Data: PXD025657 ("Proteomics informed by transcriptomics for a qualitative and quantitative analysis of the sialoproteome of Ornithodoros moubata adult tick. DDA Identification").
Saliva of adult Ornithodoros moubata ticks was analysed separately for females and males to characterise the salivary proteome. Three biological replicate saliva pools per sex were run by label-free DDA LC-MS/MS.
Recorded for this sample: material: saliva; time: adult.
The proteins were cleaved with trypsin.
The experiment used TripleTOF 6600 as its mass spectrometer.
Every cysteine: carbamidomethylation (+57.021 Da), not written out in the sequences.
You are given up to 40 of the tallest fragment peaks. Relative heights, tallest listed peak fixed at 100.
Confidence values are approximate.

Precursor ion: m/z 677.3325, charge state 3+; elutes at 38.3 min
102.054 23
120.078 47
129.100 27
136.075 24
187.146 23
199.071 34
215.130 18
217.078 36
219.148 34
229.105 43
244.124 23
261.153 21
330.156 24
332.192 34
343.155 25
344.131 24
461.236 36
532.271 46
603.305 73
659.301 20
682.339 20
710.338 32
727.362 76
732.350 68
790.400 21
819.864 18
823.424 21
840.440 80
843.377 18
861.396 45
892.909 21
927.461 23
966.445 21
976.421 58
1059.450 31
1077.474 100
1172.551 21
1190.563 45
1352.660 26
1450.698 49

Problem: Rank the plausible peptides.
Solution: LNDVDLGILTDEEAAEANK
Probability correct: 99%

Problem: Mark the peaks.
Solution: y2 261.153, y3 332.192, y4 461.236, y5 532.271, y6 603.305, y7 732.350, y8 861.396, y9 976.421, y10 1077.474, y11 1190.563, b3 343.155, b7 727.362, b8 840.440, y1-H2O 129.100, y8-H2O 843.377, y10-H2O 1059.450, y11-H2O 1172.551, b7-NH3 710.338, b8-NH3 823.424, imm. E 102.054

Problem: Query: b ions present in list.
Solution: b3, b7 and b8.

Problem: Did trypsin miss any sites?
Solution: Zero.